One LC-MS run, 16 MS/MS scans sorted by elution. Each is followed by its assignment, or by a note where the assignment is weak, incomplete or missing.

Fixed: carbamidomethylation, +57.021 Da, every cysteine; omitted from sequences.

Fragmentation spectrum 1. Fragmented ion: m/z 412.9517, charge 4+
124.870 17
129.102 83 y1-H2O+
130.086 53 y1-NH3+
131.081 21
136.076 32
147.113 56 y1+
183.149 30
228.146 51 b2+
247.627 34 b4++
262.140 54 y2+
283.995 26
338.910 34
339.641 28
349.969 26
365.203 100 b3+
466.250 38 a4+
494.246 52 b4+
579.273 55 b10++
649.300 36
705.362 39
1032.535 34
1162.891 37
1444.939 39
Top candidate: ARHEPINHSDMVDK
Est. probability: 90%
Runners-up: none in contention
Chemical formula: C68H109N23O23S; Bond coverage: 6 of 13; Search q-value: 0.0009; Protein: Unconventional myosin-VIIa (Myo7a, P97479); Residues: 932-945; Species: Mus musculus; Residues whose order the peaks leave open: A1-R2, P5-D10, M11-V12

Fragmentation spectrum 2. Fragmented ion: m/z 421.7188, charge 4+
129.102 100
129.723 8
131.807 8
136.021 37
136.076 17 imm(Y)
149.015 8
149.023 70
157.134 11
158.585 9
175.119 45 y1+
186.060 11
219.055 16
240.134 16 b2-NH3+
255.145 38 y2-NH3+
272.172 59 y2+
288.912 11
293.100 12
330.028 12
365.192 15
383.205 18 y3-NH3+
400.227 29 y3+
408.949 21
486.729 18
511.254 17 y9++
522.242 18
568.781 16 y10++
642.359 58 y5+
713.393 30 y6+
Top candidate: KQYKDGNHALEQPR
Est. probability: 99%
Runners-up: none in contention
Chemical formula: C72H114N24O23; Bond coverage: 7 of 13; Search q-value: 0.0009; Residues whose order the peaks leave open: K1-K4, G6-H8, L10-E11

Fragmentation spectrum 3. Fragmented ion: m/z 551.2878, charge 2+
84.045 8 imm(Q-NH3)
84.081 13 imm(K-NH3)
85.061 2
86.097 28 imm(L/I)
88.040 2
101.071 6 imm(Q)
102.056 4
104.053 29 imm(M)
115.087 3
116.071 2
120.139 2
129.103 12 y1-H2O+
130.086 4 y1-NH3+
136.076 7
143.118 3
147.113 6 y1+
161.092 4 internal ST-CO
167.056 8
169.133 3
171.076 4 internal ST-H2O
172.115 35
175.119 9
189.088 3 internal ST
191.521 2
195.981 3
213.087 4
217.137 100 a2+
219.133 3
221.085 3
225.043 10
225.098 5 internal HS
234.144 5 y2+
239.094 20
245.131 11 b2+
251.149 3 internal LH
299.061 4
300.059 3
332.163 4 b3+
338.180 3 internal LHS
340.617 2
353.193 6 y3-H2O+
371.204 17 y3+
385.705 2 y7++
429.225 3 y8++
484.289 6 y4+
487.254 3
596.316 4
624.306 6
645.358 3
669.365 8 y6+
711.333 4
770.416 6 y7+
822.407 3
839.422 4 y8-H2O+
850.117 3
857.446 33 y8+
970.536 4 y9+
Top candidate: MISTGQLHSK
Est. probability: 99%
Runners-up: none in contention
Chemical formula: C46H80N14O15S; Bond coverage: 8 of 9; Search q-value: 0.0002; Protein: Acrosomal protein KIAA1210 (Kiaa1210, E9Q0C6); Residues: 927-936; Species: Mus musculus; Residues whose order the peaks leave open: G5-Q6

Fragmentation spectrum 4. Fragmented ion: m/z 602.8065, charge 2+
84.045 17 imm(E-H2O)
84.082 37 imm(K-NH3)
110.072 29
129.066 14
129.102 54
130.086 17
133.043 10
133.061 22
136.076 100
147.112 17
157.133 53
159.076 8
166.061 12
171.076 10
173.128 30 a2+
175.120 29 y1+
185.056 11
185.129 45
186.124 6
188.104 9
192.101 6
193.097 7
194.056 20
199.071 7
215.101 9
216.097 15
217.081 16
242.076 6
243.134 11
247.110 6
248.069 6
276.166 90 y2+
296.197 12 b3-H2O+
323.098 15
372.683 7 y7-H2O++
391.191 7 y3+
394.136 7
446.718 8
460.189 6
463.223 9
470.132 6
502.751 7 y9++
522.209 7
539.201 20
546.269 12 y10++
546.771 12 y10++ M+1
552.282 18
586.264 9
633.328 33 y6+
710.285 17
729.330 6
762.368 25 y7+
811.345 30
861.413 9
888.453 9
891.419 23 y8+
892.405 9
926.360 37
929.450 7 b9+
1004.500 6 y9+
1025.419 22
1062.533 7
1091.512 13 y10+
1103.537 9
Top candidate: LSLEEGGKDTR
Est. probability: 90%
Runners-up: none in contention
Chemical formula: C49H85N15O20; Bond coverage: 8 of 10; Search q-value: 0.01; Protein: Protein Aster-A (Gramd1a, Q8VEF1); Residues: 538-548; Species: Mus musculus; Residues whose order the peaks leave open: G6-K8

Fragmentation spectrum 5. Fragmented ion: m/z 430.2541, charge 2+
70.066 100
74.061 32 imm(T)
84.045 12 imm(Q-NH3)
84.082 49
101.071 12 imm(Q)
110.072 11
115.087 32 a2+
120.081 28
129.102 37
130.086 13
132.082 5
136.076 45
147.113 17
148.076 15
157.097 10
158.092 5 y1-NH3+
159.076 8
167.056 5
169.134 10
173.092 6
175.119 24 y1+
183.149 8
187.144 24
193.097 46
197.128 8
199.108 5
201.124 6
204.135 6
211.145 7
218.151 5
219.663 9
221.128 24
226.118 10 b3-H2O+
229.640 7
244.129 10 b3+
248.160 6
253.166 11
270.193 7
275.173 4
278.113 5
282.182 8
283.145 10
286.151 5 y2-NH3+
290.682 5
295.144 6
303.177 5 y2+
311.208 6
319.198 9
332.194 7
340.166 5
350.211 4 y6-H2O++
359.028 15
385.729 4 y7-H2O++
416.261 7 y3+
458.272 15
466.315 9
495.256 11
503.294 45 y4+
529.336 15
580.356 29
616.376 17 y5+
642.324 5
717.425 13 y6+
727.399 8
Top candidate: AATLSLQR
Est. probability: 99%
Runners-up: none in contention
Chemical formula: C36H66N12O12; Bond coverage: 6 of 7; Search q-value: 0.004; Protein: Unconventional myosin-Vb (Myo5b, P21271); Residues: 790-797; Species: Mus musculus; Residues whose order the peaks leave open: none

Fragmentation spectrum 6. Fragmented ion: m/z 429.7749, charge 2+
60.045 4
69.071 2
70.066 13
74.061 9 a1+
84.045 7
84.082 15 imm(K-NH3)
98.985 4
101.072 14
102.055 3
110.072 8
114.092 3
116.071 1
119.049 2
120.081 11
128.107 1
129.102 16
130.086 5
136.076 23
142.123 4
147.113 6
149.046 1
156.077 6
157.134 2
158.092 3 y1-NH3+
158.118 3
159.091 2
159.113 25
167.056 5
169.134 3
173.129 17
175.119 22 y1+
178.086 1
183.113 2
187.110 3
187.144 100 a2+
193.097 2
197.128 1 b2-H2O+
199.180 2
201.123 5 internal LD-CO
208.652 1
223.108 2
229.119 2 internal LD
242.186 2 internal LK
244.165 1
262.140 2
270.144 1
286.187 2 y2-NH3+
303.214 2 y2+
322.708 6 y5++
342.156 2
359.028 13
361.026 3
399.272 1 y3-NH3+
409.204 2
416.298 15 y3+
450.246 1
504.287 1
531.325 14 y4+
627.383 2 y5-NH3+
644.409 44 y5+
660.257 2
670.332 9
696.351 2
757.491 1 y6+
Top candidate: TILDLKR
Est. probability: 99%
Runners-up: none in contention
Chemical formula: C38H71N11O11; Bond coverage: 6 of 6; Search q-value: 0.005; Residues whose order the peaks leave open: none

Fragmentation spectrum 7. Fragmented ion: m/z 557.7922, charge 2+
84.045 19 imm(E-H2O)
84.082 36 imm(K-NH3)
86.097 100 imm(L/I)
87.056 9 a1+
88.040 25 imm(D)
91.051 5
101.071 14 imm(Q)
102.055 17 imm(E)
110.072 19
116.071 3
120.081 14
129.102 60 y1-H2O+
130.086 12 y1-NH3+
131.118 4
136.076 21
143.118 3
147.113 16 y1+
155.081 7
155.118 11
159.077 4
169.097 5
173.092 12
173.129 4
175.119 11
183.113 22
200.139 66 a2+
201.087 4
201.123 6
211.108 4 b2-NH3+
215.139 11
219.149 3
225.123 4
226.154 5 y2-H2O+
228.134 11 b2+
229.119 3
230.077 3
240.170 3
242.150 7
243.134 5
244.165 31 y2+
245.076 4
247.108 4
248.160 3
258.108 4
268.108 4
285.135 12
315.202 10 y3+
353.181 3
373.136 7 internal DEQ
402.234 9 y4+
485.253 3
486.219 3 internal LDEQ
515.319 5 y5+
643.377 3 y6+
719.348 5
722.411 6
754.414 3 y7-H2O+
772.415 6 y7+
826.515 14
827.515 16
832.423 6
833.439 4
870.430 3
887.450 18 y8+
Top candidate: NLDEQLSAPK
Est. probability: 99%
Runners-up: none in contention
Chemical formula: C47H79N13O18; Bond coverage: 8 of 9; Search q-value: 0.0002; Protein: CCR4-NOT transcription complex subunit 1 (Cnot1, Q6ZQ08); Residues: 1310-1319; Species: Mus musculus; Residues whose order the peaks leave open: N1-L2

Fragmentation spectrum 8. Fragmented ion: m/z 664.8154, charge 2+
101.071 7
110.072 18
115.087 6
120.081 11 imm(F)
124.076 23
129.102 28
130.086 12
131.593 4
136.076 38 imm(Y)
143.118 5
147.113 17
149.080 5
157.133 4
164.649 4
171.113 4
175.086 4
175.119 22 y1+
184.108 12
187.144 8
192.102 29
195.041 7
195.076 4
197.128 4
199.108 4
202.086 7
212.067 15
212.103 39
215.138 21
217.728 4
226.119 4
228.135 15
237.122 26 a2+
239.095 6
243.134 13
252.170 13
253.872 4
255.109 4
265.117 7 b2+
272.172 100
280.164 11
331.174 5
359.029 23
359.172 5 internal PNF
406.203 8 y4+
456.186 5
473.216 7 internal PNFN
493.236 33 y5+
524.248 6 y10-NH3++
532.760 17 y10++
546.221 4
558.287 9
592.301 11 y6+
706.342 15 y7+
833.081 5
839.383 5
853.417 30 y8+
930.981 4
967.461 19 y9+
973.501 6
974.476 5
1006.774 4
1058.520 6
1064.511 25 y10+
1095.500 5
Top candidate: YTPNFNVSSSGR
Est. probability: 99%
Runners-up: none in contention
Chemical formula: C57H85N17O20; Bond coverage: 8 of 11; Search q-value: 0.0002; Residues whose order the peaks leave open: Y1-T2, S9-G11

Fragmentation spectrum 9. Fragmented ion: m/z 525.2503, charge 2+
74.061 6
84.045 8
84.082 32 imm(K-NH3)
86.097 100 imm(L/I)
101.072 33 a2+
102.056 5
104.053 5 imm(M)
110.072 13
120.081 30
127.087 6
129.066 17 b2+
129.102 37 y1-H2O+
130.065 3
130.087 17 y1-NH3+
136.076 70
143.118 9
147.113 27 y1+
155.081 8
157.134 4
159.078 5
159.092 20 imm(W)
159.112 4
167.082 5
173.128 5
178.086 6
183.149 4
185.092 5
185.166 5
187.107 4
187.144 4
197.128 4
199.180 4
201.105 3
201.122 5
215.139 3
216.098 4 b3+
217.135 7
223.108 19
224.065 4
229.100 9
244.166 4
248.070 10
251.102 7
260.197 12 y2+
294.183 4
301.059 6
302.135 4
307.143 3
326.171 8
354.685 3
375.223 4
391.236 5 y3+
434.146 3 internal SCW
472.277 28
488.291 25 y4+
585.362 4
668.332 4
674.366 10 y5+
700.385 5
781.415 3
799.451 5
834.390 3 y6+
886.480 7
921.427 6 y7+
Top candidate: GASCWPMLK
Est. probability: 99%
Runners-up: none in contention
Chemical formula: C46H72N12O12S2; Bond coverage: 7 of 8; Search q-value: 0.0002; Protein: Acrosomal protein KIAA1210 (Kiaa1210, E9Q0C6); Residues: 1421-1429; Species: Mus musculus; Residues whose order the peaks leave open: G1-A2
Probable second peptide in the scan: YSVDIPLDK [z=2] - b2+ = 251.102 | y3+ = 375.223 | y4+ = 472.277 | y5+ = 585.362 | y6+ = 700.385 | y7+ = 799.451

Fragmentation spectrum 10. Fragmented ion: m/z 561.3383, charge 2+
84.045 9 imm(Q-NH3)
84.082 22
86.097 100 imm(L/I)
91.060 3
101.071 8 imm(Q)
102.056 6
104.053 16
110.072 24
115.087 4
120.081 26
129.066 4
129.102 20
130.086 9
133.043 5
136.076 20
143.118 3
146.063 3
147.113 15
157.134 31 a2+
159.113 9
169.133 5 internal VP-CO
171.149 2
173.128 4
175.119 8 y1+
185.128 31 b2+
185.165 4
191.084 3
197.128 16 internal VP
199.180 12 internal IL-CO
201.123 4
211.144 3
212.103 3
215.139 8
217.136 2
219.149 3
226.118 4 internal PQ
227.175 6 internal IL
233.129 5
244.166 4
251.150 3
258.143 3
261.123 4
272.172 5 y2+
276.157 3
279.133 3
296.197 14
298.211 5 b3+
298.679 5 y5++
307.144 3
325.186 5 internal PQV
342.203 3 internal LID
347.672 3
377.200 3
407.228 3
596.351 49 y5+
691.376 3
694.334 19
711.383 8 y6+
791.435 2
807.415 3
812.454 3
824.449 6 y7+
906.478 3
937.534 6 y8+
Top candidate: AILIDPQVPR
Est. probability: 99%
Runners-up: none in contention
Chemical formula: C51H88N14O14; Bond coverage: 6 of 9; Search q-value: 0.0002; Protein: TEX13 family member D (Tex13d, A0A0G2JGA3); Residues: 52-61; Species: Mus musculus; Residues whose order the peaks leave open: A1-I2, P6-V8

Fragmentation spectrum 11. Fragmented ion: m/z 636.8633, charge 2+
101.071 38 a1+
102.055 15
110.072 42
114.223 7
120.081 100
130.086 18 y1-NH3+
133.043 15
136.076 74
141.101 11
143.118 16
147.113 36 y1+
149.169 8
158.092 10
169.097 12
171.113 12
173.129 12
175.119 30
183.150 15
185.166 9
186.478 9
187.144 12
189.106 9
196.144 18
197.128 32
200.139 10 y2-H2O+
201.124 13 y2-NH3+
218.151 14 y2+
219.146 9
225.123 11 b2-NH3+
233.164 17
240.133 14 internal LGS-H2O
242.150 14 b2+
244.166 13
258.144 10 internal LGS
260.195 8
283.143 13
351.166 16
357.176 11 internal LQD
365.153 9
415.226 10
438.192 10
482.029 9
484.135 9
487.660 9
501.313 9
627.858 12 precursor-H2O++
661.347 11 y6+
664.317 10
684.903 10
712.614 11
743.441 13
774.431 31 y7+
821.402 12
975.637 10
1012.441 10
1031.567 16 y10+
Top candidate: QLGSILQDSLAK
Est. probability: 75%
Runners-up: none in contention

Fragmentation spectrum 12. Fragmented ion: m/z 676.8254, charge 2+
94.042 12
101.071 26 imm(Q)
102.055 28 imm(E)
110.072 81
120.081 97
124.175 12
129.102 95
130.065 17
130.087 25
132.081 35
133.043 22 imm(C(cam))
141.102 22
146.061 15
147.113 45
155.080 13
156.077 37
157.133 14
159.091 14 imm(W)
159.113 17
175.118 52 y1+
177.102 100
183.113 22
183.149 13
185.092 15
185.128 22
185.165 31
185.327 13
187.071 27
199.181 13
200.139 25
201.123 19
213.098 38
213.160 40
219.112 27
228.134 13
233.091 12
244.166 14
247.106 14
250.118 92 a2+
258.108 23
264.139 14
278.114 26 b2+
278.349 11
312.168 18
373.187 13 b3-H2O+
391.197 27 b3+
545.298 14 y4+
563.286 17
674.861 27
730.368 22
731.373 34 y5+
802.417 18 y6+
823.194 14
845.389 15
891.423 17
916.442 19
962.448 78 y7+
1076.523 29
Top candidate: NYICAWELQR
Est. probability: 99%
Runners-up: none in contention
Chemical formula: C60H89N17O17S; Bond coverage: 6 of 9; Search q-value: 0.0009; Protein: WD repeat-containing protein 18 (Wdr18, Q4VBE8); Residues: 60-69; Species: Mus musculus; Residues whose order the peaks leave open: N1-Y2, E7-Q9

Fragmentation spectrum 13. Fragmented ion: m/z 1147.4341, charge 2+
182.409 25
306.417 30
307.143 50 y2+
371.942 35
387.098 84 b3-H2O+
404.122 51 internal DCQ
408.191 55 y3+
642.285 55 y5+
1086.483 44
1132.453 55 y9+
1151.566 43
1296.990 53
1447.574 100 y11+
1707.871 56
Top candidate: EDCQQWWEDCQSSFTCK
Est. probability: 90%
Runners-up: none in contention
Chemical formula: C95H132N26O35S3; Bond coverage: 5 of 16; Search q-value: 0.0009; Protein: Folate receptor alpha (Folr1, P35846); Residues: 135-151; Species: Mus musculus; Residues whose order the peaks leave open: E1-W6, W7-E8, D9-S12, S13-F14, C16-K17

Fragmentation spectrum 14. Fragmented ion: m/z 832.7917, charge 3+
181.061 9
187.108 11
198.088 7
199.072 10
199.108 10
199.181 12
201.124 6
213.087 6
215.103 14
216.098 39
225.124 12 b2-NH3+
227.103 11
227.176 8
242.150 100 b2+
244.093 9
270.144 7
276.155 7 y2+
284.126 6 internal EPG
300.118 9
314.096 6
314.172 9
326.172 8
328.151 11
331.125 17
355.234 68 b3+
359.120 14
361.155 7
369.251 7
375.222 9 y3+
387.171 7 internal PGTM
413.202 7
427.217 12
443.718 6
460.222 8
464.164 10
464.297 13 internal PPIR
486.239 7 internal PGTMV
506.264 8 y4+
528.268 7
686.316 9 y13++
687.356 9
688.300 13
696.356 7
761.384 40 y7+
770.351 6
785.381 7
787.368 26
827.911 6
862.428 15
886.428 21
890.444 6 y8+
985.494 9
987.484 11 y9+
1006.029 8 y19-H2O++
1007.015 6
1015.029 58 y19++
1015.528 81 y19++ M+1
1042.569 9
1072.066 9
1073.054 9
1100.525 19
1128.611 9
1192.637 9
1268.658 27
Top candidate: LQLLPPIRPPPASEPEPGTMVEK
Est. probability: 90%
Runners-up: none in contention
Chemical formula: C113H186N28O33S; Bond coverage: 10 of 22; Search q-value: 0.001; Protein: Protein Aster-A (Gramd1a, Q8VEF1); Residues: 23-45; Species: Mus musculus; Residues whose order the peaks leave open: L1-Q2, P5-P10, P11-E14, P17-T19, E22-K23

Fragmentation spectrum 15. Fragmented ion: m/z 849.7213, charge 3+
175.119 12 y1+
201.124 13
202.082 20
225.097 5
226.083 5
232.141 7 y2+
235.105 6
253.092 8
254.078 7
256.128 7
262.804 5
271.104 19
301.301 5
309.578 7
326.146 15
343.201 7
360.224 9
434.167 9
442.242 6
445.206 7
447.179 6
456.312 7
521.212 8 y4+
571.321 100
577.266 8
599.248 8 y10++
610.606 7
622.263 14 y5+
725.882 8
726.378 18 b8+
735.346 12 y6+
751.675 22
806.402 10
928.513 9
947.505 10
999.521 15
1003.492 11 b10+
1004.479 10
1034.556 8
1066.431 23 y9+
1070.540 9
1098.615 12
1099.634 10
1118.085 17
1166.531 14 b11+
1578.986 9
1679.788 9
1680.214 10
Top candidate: LGLGQAADYNYLAMGNCITCEGR
Est. probability: 90%
Runners-up: none in contention
Chemical formula: C106H167N31O36S3; Bond coverage: 10 of 22; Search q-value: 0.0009; Protein: Unconventional myosin-VIIa (Myo7a, P97479); Residues: 270-292; Species: Mus musculus; Residues whose order the peaks leave open: L1-D8, Y9-N10, L12-A13, G15-C17, C20-E21

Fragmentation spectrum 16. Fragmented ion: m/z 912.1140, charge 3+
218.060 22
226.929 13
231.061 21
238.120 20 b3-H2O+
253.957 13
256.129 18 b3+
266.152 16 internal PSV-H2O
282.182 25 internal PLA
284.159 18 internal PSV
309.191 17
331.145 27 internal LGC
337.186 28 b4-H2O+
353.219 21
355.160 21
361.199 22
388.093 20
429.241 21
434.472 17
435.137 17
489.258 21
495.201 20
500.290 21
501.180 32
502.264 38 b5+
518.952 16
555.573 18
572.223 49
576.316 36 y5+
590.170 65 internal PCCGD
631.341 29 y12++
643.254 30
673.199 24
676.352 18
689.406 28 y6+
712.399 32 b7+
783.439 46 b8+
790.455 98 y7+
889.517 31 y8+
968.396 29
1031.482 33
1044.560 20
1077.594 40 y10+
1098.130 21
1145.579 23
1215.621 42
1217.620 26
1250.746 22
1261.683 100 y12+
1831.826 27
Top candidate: APSVFPLAPCCGDTPSSTVTLGCLVK
Est. probability: 90%
Runners-up: none in contention
Chemical formula: C118H192N30O38S3; Bond coverage: 10 of 25; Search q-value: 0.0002; Residues whose order the peaks leave open: A1-S3, V4-F5, P6-L7, P9-T14, P15-S16, S17-T18, G22-K26

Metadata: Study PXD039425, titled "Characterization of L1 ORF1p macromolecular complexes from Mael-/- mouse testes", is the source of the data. The material is from Mus musculus. Conditions of this sample: strain: C57BL/6; material: testis extract; genotype: Mael knockout; time: 3 months of age; treatment: anti-ORF1p immunoprecipitation; rnase treatment: RNase A, T1 and I. The peptides result from digestion with trypsin. Fragmentation was carried out by HCD, with Q Exactive as the instrument.